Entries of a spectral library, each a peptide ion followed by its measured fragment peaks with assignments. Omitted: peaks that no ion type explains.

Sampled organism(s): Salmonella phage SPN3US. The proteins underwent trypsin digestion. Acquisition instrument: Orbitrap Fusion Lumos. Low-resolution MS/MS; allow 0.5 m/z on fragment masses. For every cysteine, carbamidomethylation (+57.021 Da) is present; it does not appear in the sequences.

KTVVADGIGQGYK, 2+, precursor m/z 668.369
#1 Peak: 129.15 / 100 (y1-18)
#2 Peak: 136.10 / 19 (Imm-Y)
#3 Peak: 147.15 / 28 (y1)
#4 Peak: 202.09 / 69 (a2)
#5 Peak: 212.11 / 12 (b2-18)
#6 Peak: 230.18 / 15 (b2)
#7 Peak: 301.22 / 14 (a3)
#8 Peak: 311.20 / 12 (b3-18)
#9 Peak: 367.18 / 20 (y3)
#10 Peak: 400.30 / 18 (a4)
#11 Peak: 410.22 / 11 (b4-18)
#12 Peak: 411.20 / 19 (b4-17)
#13 Peak: 428.34 / 13 (b4)
#14 Peak: 552.22 / 38 (y5)
#15 Peak: 604.29 / 33 (y12^2)
#16 Peak: 659.33 / 18 (precursor-18^2)
#17 Peak: 722.36 / 36 (y7)
#18 Peak: 837.41 / 28 (y8)
#19 Peak: 908.37 / 62 (y9)
#20 Peak: 1007.42 / 35 (y10)
#21 Peak: 1106.54 / 27 (y11)
#22 Peak: 1207.52 / 22 (y12)
Conf.: 0.99

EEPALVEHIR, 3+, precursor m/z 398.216
#1 Peak: 102.14 / 25 (a1)
#2 Peak: 110.13 / 22 (Imm-H)
#3 Peak: 157.18 / 36 (y1-18)
#4 Peak: 175.19 / 41 (y1)
#5 Peak: 213.20 / 66 (y3^2)
#6 Peak: 231.11 / 50 (a2)
#7 Peak: 241.14 / 39 (b2-18)
#8 Peak: 259.15 / 11 (b2)
#9 Peak: 277.76 / 11 (y4^2)
#10 Peak: 288.28 / 26 (y2)
#11 Peak: 312.29 / 80 (y8^3)
#12 Peak: 327.34 / 55 (y5^2)
#13 Peak: 383.80 / 39 (y6^2)
#14 Peak: 419.36 / 38 (y7^2)
#15 Peak: 425.27 / 52 (y3)
#16 Peak: 467.78 / 20 (y8^2)
#17 Peak: 536.28 / 10 (y4-18)
#18 Peak: 554.30 / 87 (y4)
#19 Peak: 555.27 / 10 (y4 isotope)
#20 Peak: 653.38 / 100 (y5)
#21 Peak: 654.37 / 15 (y5 isotope)
#22 Peak: 766.49 / 63 (y6)
#23 Peak: 767.40 / 14 (y6 isotope)
#24 Peak: 837.47 / 59 (y7)
#25 Peak: 838.52 / 12 (y7 isotope)
Conf.: 0.99

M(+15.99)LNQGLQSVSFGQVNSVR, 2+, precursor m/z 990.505
#1 Peak: 175.19 / 57 (y1)
#2 Peak: 233.05 / 36 (a2)
#3 Peak: 243.12 / 23 (b2-18)
#4 Peak: 261.12 / 43 (b2)
#5 Peak: 361.23 / 18 (y3)
#6 Peak: 375.19 / 32 (b3)
#7 Peak: 475.24 / 23 (y4)
#8 Peak: 503.31 / 40 (b4)
#9 Peak: 543.30 / 26 (b5-17)
#10 Peak: 560.32 / 26 (b5)
#11 Peak: 574.40 / 28 (y5)
#12 Peak: 759.40 / 42 (y7)
#13 Peak: 888.51 / 20 (b8 or y8-18)
#14 Peak: 993.48 / 100 (y9)
#15 Peak: 994.38 / 21 (y9 isotope)
#16 Peak: 1092.59 / 32 (y10)
#17 Peak: 1179.66 / 50 (y11)
#18 Peak: 1307.68 / 22 (y12)
Conf.: 0.99

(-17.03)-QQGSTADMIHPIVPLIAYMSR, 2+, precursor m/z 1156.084
#1 Peak: 110.04 / 59 (Imm-H)
#2 Peak: 175.14 / 53 (y1)
#3 Peak: 297.12 / 33 (b3)
#4 Peak: 366.23 / 26 (b4-18)
#5 Peak: 384.12 / 31 (b4)
#6 Peak: 467.14 / 48 (b5-18)
#7 Peak: 485.18 / 26 (b5)
#8 Peak: 556.27 / 47 (y4 or b6)
#9 Peak: 627.21 / 25 (y5)
#10 Peak: 653.20 / 28 (b7-18)
#11 Peak: 671.21 / 100 (b7)
#12 Peak: 672.20 / 44 (b7 isotope)
#13 Peak: 690.00 / 32 (y12-18^2)
#14 Peak: 802.26 / 28 (b8)
#15 Peak: 950.42 / 65 (y8)
#16 Peak: 1034.33 / 32 (b10-18)
#17 Peak: 1052.40 / 93 (b10)
#18 Peak: 1259.58 / 67 (y11)
Conf.: 0.99

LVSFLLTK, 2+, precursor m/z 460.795
#1 Peak: 120.16 / 5 (Imm-F)
#2 Peak: 147.17 / 8 (y1)
#3 Peak: 185.21 / 100 (a2)
#4 Peak: 213.19 / 20 (b2)
#5 Peak: 230.17 / 5 (y2-18)
#6 Peak: 248.19 / 25 (y2)
#7 Peak: 300.19 / 2 (b3)
#8 Peak: 343.24 / 3 (y3-18)
#9 Peak: 361.25 / 19 (y3)
#10 Peak: 447.37 / 4 (b4)
#11 Peak: 474.29 / 12 (y4)
#12 Peak: 621.36 / 6 (y5)
#13 Peak: 690.40 / 5 (y6-18)
#14 Peak: 708.39 / 80 (y6)
#15 Peak: 709.36 / 5 (y6 isotope)
#16 Peak: 789.43 / 4 (y7-18)
#17 Peak: 807.43 / 15 (y7)
Conf.: 0.99